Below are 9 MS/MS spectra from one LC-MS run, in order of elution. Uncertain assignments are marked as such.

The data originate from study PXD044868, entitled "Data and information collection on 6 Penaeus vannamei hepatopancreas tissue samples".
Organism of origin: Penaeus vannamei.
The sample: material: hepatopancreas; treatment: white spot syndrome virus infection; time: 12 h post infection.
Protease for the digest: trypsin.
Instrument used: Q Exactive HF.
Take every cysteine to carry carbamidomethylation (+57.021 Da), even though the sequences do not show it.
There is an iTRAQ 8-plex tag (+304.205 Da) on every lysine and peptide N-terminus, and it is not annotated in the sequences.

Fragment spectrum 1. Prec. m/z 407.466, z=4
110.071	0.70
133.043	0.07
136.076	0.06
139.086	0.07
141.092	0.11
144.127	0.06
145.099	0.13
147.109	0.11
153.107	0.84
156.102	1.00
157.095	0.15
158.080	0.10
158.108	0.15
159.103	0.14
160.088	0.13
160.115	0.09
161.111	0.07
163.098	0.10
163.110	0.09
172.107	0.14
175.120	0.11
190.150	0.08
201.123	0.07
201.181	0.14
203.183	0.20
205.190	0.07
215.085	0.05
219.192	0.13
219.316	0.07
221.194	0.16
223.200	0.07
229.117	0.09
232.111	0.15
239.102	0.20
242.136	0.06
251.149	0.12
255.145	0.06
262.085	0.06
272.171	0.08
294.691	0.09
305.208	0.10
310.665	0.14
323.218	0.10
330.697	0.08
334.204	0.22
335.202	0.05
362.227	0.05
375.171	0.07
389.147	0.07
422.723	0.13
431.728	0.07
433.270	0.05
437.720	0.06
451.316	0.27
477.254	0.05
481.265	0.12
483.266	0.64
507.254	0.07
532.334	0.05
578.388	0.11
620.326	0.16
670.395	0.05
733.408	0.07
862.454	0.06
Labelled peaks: nothing assigned
Top hit: unassigned

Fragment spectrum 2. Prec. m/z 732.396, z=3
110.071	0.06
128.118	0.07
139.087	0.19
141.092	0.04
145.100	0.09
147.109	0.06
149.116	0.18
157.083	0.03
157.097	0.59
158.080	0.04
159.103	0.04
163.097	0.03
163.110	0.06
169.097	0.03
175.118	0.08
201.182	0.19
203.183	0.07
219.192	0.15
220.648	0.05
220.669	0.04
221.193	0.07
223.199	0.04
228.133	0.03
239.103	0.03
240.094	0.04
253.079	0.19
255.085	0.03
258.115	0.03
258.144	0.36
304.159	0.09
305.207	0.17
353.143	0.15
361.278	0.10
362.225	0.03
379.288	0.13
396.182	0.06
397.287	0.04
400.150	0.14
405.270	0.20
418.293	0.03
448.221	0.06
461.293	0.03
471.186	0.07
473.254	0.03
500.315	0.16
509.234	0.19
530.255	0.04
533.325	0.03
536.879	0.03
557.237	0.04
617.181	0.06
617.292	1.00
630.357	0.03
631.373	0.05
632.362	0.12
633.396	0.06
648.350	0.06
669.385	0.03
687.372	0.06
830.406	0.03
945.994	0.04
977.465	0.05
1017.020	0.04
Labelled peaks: immonium H = 110.071, y1 = 175.118, y2 = 304.159, b1 = 418.293, y4 = 530.255, b2 = 533.325, b3 = 648.350, y7 = 830.406, b11++ = 945.994, y8 = 977.465
Top hit: IDDKHFQATPEER picked at isotope +1 0.85
PTMs: only the fixed ones; Source protein: Cj-cadherin (C7M84_005469, A0A3R7SUQ8); Position in protein: 106-118

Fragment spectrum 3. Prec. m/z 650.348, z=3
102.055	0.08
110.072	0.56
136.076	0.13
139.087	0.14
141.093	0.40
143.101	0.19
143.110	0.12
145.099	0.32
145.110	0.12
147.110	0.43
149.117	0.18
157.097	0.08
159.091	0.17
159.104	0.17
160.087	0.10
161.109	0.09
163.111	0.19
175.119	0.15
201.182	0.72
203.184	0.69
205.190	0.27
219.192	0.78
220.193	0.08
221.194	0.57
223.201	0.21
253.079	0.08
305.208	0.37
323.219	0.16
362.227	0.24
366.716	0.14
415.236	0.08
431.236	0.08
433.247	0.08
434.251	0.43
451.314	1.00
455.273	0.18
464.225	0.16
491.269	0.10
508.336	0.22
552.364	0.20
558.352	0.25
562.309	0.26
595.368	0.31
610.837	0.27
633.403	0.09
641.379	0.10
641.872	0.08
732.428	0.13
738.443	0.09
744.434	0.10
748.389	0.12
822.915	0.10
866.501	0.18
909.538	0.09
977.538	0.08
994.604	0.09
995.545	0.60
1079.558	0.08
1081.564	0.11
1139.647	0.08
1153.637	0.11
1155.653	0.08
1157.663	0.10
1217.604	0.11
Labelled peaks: immonium E = 102.055, immonium H = 110.072, immonium W = 159.091, cleaved tag = 305.208, b1 = 362.227, y4++ = 366.716, y5++ = 431.236, y1 = 451.314, y2 = 508.336, b3 = 558.352, y3 = 595.368, y4 = 732.428, b4 = 744.434, b8 = 1217.604
Top hit: GPVWNTEEHSGK 0.99
PTMs: only the fixed ones; Source protein: Protein containing Polysaccharide lyase family 8, central (C7M84_023749, A0A3R7QLT7); Position in protein: 157-168

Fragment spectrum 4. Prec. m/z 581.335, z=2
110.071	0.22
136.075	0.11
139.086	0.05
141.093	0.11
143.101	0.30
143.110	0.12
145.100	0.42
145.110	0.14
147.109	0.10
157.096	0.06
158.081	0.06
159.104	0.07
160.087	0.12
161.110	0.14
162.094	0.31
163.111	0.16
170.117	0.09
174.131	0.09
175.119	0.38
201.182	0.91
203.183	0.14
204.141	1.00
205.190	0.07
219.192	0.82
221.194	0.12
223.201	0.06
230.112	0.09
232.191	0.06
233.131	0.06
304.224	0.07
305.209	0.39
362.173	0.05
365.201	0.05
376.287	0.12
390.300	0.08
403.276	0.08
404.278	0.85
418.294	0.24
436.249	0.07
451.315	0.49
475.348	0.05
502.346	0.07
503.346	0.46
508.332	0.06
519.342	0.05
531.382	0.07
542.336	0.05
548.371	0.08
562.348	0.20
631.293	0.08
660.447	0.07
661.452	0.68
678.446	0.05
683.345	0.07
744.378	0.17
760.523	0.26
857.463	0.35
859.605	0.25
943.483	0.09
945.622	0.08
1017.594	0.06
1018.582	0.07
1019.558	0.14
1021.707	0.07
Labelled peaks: immonium H = 110.071, y1 = 175.119, cleaved tag = 305.209, a1 = 390.300, b1 = 418.294, b2 = 531.382, y5 = 631.293, b3 = 678.446, y6 = 744.378
Top hit: LLFHGDR 0.35

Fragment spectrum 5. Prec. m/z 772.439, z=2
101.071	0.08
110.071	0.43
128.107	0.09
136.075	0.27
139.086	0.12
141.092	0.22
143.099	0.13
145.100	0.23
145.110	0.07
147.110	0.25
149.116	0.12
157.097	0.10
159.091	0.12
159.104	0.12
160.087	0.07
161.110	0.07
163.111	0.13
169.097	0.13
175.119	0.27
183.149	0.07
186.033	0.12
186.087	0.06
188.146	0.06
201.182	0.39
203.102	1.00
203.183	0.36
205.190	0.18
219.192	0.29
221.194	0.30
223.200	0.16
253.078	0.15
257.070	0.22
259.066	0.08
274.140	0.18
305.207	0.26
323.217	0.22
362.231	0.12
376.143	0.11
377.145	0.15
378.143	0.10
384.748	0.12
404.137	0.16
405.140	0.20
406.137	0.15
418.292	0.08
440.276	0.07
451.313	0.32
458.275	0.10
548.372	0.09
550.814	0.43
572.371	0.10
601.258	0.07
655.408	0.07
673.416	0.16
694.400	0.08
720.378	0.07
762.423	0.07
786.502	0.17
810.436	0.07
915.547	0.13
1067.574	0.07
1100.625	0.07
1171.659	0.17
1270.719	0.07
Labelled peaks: immonium Q = 101.071, y2 = 203.102, y3 = 274.140, b1 = 362.231, b3 = 572.371, b4-H2O = 655.408, b4 = 673.416, b5 = 786.502, b6 = 915.547, y11-H2O = 1067.574, b8 = 1100.625, b9 = 1171.659, b10 = 1270.719
Top hit: GPLTIEQGAVAPS 0.99
PTMs: only the fixed ones; Source protein: carbonyl reductase (NADPH) (C7M84_021111, A0A423SAA1); Position in protein: 278-290

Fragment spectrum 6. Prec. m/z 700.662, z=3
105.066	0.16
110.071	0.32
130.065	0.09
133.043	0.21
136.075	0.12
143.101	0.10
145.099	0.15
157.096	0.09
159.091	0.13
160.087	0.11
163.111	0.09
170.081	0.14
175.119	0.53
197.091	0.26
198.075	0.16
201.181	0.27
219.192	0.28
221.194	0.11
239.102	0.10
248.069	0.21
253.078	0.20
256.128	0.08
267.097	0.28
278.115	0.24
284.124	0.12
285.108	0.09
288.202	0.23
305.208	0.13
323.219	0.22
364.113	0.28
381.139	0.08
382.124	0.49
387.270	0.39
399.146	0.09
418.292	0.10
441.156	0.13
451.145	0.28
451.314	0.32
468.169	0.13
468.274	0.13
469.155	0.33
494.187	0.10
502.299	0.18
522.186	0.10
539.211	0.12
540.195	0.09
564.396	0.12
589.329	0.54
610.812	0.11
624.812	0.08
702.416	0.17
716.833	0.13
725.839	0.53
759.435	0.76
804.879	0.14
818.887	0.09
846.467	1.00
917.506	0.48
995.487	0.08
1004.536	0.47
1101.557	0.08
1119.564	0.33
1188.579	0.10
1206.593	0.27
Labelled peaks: immonium H = 110.071, immonium C(cam) = 133.043, immonium Y = 136.075, immonium W = 159.091, y2 = 278.115, b1 = 468.274, b8++ = 624.812, b10-H2O++ = 716.833, b10++ = 725.839, b11++ = 818.887
Top hit: YTIQEDGHSDWVSCV 0.40

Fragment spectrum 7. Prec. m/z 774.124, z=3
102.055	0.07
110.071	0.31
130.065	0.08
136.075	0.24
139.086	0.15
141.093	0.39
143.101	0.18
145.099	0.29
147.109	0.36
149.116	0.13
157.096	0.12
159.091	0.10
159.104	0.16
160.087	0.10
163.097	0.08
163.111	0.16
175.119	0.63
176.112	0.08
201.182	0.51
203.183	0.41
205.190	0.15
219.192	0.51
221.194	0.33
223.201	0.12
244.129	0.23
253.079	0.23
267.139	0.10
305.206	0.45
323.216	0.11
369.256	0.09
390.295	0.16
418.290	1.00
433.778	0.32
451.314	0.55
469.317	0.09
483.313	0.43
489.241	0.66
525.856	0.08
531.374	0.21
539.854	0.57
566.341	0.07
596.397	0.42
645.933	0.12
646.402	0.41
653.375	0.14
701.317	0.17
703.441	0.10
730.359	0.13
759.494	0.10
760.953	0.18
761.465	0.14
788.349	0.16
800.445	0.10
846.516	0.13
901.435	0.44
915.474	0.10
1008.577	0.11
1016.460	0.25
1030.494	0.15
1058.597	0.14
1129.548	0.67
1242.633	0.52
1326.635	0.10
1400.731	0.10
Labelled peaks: immonium E = 102.055, b1++ = 369.256, b2++ = 433.778, y1 = 451.314, b3++ = 483.313, b4++ = 539.854, y2 = 566.341, b5++ = 596.397, b6++ = 645.933, y3 = 653.375, b7++ = 703.441, b8++ = 760.953, y4 = 800.445, y5 = 915.474, y6 = 1030.494, y7 = 1129.548, y8 = 1242.633
Top hit: KEVLLVDDFSDK 0.99
PTMs: only the fixed ones; Source protein: Glycosyltransferase 2-like domain-containing protein (C7M84_018798, A0A423SGK4); Position in protein: 189-200

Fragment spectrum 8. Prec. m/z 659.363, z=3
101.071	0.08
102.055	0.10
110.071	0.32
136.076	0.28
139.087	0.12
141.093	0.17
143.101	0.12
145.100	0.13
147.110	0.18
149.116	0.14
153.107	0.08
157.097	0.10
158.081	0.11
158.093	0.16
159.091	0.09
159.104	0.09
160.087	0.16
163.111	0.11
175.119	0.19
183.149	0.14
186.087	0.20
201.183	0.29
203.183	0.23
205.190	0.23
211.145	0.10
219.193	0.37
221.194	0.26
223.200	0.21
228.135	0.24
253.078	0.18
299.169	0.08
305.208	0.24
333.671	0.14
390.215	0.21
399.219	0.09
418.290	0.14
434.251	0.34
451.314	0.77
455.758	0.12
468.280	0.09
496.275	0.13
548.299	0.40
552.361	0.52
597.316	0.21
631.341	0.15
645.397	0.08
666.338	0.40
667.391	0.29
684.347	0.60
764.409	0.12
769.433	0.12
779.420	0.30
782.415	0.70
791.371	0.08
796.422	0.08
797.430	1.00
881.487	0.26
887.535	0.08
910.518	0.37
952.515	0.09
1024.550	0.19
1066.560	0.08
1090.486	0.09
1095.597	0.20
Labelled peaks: immonium E = 102.055, immonium Y = 136.076, int. NA-CO = 158.093, int. NA = 186.087, int. IN = 228.135, int. INA = 299.169, b1 = 434.251, y1 = 451.314, y2 = 552.361, b2 = 597.316, b3-H2O = 666.338, y3 = 667.391, b3 = 684.347, y4-H2O = 764.409, a4 = 769.433, b4-H2O = 779.420, y4 = 782.415, b4 = 797.430, y5 = 881.487, b5 = 910.518, y6 = 952.515, b6 = 1024.550, y7 = 1066.560, b7 = 1095.597
Top hit: EYSLINAVDDTK 0.99
PTMs: only the fixed ones

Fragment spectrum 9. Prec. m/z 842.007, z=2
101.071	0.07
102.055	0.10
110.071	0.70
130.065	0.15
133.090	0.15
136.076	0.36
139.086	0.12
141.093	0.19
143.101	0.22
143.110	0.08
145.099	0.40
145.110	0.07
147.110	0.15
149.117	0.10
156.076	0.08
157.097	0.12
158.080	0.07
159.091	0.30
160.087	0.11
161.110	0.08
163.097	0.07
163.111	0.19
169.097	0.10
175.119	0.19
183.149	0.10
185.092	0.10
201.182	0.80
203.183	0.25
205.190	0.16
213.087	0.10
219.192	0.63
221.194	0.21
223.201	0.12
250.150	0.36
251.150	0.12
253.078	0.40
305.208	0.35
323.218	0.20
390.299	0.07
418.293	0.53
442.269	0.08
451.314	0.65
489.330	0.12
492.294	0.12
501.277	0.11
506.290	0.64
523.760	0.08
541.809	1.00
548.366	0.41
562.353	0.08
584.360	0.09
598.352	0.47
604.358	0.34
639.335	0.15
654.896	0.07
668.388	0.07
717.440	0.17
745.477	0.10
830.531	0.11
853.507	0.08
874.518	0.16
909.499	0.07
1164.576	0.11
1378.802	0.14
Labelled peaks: immonium E = 102.055, cleaved tag = 305.208, a1 = 390.299, b1 = 418.293, y1 = 451.314, b2 = 489.330, b3 = 604.358, b4 = 717.440, b5 = 830.531
Top hit: LADILSESVK 0.70